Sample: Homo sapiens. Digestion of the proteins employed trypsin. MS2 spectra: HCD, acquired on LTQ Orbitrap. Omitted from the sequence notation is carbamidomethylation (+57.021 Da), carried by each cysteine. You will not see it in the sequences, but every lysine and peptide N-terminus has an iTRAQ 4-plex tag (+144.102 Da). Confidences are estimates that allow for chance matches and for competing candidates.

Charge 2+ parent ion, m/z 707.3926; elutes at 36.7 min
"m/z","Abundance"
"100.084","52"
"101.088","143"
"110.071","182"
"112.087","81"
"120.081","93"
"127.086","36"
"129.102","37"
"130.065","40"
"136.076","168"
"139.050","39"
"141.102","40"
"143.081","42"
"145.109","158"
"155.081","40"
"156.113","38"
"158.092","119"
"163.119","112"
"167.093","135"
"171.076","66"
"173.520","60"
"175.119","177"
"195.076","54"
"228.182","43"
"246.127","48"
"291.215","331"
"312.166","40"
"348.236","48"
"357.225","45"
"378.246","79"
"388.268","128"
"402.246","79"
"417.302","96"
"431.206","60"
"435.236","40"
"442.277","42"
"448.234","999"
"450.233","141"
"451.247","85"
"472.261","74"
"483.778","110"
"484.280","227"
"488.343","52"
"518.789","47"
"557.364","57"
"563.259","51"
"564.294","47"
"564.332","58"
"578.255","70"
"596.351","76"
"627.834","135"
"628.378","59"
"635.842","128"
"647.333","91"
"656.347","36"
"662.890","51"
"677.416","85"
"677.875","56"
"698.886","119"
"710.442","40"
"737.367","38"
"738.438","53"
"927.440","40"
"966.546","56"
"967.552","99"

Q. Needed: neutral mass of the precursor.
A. Mass (neutral) 1412.771 Da, computed as (m/z − 1.00728) × 2.

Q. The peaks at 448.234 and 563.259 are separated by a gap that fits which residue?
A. The separation is 115.025, consistent with aspartate (D) at residue mass 115.027.

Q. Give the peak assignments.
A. y1 +R = 175.119, y3 +CI = 448.234, y4 +D = 563.259, b1 +K = 417.302, b2 +A = 488.343, b4 +SY = 738.438, b6 +LD = 966.546, b6(2+) = 483.778, y1-NH3 = 158.092, y3-NH3 = 431.206, b3-H2O = 557.364, a4 = 710.442, R-NH3 immonium = 112.087, Y immonium = 136.076, tag ion = 145.109

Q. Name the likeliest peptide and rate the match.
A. KASYLDCIR
Certainty: high, 99%
Other possibilities: nothing close

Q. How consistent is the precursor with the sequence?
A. m/z calculated: 707.3918. Resulting error: +1.2 ppm.